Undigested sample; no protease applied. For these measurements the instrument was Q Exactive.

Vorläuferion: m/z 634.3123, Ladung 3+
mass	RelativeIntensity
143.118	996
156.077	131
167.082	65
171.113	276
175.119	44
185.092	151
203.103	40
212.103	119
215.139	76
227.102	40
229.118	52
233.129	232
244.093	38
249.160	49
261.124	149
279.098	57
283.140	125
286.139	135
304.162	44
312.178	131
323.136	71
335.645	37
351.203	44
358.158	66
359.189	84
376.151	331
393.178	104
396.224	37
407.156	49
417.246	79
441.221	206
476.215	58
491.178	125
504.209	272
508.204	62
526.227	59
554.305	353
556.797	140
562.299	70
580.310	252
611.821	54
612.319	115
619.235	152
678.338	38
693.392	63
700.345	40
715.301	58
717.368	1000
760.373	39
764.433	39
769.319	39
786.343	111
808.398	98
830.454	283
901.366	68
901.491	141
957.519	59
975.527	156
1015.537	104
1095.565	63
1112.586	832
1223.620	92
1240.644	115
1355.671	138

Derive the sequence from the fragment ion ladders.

The precursor at m/z 634.3123, charge 3+, has a neutral mass of 1899.915 Da.

The y series goes from the C-terminus, and its starting value is water plus a proton (19.018):
y1 156.077: +137.059 = H
y2 312.178: +156.101 = R
y3 441.221: +129.043 = E
y4 554.305: +113.084 = L/I
y5 717.368: +163.063 = Y
y6 830.454: +113.086 = L/I
y7 901.491: +71.037 = A
y8 1015.537: +114.046 = N
y9 1112.586: +97.049 = P
y10 1240.644: +128.058 = Q
y11 1355.671: +115.027 = D
The gap from the last y ion to the whole peptide (MH+) is 545.25, which corresponds to a gap, left open

b series, read from the N-terminus, starting from a proton (1.007):
b2 171.113: +170.106 = maybe A + V, or G + L/I; order not shown
b3 286.139: +115.026 = D

Between the cleavages of b 286.139 and y 1355.671, by the precursor mass: 260.12 = maybe L/I + M(+15.99), or P + Y; order not shown

That gives {170.106}D{260.12}DQPNALYLERH; these steps do not settle the rest. Leu and Ile weigh the same, so both are written L.

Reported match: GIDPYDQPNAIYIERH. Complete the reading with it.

170.106 = GI (calculated 170.106)
260.12 = PY (calculated 260.116)
Total: 1899.912 Da calculated, 1899.915 Da from the precursor.

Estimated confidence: high
Assignments: {"a2": 143.118, "y1": 156.077, "b2": 171.113, "int. PN": 212.103, "int. ID": 229.118, "int. PY-CO": 233.129, "int. DQ": 244.093, "int. PY": 261.124, "int. YD": 279.098, "int. PNA": 283.140, "b3": 286.139, "y2": 312.178, "y5++": 359.189, "int. DPY": 376.151, "int. PNAI": 396.224, "int. YDQ": 407.156, "y3": 441.221, "int. DPYD": 491.178, "int. PYDQ": 504.209, "y4": 554.305, "y9++": 556.797, "int. YIER": 562.299, "y10-H2O++": 611.821, "y10-NH3++": 612.319, "y11++": 678.338, "y5-NH3": 700.345, "int. PYDQPN": 715.301, "y5": 717.368, "y13++": 808.398, "y6": 830.454, "y7": 901.491, "y8": 1015.537, "y9-NH3": 1095.565, "y9": 1112.586, "y10-NH3": 1223.620, "y10": 1240.644, "y11": 1355.671}